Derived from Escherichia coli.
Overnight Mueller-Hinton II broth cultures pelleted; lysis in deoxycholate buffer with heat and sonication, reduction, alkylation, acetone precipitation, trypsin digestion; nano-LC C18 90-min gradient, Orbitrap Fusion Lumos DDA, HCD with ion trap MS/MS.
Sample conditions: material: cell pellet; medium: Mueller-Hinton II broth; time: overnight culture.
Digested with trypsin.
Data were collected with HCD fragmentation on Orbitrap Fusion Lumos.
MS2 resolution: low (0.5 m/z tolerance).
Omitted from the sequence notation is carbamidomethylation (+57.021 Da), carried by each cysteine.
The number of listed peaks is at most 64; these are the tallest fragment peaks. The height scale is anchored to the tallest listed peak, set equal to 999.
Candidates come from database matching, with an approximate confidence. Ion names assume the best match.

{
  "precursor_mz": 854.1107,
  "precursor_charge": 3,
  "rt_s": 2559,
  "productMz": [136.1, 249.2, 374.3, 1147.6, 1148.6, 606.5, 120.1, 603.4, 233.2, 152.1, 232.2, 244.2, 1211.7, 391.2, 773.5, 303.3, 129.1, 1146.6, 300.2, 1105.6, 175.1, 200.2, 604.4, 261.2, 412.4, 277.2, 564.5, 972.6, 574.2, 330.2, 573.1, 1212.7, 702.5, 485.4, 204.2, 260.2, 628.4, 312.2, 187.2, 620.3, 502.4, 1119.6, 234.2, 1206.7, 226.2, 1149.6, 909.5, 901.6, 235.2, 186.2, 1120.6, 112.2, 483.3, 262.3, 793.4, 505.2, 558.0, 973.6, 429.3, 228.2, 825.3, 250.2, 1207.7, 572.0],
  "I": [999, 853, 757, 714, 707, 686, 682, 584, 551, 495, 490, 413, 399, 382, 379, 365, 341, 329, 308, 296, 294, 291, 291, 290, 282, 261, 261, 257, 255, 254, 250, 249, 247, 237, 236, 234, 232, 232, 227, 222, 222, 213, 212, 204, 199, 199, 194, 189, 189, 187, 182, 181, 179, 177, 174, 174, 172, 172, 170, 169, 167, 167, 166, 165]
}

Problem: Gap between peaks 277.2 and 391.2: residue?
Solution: The observed gap, 114.0, agrees with the residue mass of asparagine (N), 114.0.

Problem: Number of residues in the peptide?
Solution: The peptide is 23 residues long.

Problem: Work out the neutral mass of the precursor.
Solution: Take the m/z, subtract 1.00728, multiply what remains by 3, and you get 2559.310 Da.

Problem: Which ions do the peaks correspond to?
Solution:
- 136.1: imm. Y
- 249.2: a2
- 374.3: y4
- 120.1: imm. F
- 603.4: y6
- 391.2: b3
- 773.5: y8
- 129.1: y1-H2O
- 604.4: y6 isotope
- 277.2: b2
- 564.5: b9++
- 972.6: y10
- 702.5: y7
- 485.4: y5-NH3
- 204.2: y2
- 628.4: b10++
- 502.4: y5
- 1119.6: y11
- 1206.7: y12
- 901.6: y9
- 186.2: y2-H2O
- 1120.6: y11 isotope
- 973.6: y10 isotope

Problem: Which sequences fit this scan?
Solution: LYNLKDHNEQVSFAQAVTQGLGK, 99%

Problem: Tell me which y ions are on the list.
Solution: y2, y4, y5, y6, y7, y8, y9, y10, y11 and y12.